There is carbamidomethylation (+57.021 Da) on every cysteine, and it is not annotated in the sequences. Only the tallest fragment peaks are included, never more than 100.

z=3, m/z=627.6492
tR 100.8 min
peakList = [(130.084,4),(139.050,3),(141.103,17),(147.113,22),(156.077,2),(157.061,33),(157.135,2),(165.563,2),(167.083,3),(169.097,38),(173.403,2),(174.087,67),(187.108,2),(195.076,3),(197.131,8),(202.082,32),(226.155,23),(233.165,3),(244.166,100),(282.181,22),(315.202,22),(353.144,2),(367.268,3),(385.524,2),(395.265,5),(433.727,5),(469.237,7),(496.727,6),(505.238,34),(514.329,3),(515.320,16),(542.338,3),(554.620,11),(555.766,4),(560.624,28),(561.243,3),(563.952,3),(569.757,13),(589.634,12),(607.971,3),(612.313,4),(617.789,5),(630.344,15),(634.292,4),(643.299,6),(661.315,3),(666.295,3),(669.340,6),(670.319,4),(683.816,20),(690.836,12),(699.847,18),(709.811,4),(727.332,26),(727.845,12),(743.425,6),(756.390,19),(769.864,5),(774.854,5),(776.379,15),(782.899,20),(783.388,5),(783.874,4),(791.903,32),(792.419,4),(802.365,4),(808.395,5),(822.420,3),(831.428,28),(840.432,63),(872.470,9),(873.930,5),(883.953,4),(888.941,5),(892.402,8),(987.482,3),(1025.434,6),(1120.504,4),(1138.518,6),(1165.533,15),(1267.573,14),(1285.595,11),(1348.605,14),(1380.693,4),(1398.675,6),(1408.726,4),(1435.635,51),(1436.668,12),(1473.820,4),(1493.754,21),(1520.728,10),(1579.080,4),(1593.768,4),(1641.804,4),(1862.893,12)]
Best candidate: NSPAIIFIDEIDSIAPK + a calcium ion in place of two protons (+37.947 Da) (site open) (90%)
Source protein: CDC48 protein (SMACR_00109, A0A8S8ZNS3)
Residues: 316-332
Taxon: Sordaria macrospora
Identified fragments: 130.084 [y1-NH3], 141.103 [internal PA-CO], 147.113 [y1], 169.097 [internal PA], 174.087 [a2], 202.082 [b2], 226.155 [y2-H2O], 244.166 [y2], 282.181 [internal PAI], 315.202 [y3], 353.144 [b4-NH3], 395.265 [internal PAII], 515.320 [y5], 560.624 [y15³⁺], 589.634 [y16³⁺], 630.344 [y6], 634.292 [y11-H2O²⁺], 643.299 [y11²⁺], 690.836 [y12-H2O²⁺], 699.847 [y12²⁺], 743.425 [y7], 756.390 [y13²⁺], 782.899 [y14-H2O²⁺], 783.388 [y14-NH3²⁺], 791.903 [y14²⁺], 831.428 [y15-H2O²⁺], 840.432 [y15²⁺], 872.470 [y8], 883.953 [y16²⁺], 1025.434 [y9], 1120.504 [b10-H2O], 1138.518 [b10], 1267.573 [y11-H2O], 1285.595 [y11], 1348.605 [b12-H2O], 1398.675 [y12], 1435.635 [b13-H2O], 1493.754 [y13-H2O]

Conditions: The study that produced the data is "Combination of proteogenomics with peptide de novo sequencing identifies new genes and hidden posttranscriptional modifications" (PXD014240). Source species: Sordaria macrospora. The sample: strain: R19027 (wild type); genotype: wild type; genome: PRJNA391581; material: mycelium; time: 7 days; medium: BMM liquid medium; method: trypsin digestion, pH 8. The enzyme used for digestion was trypsin.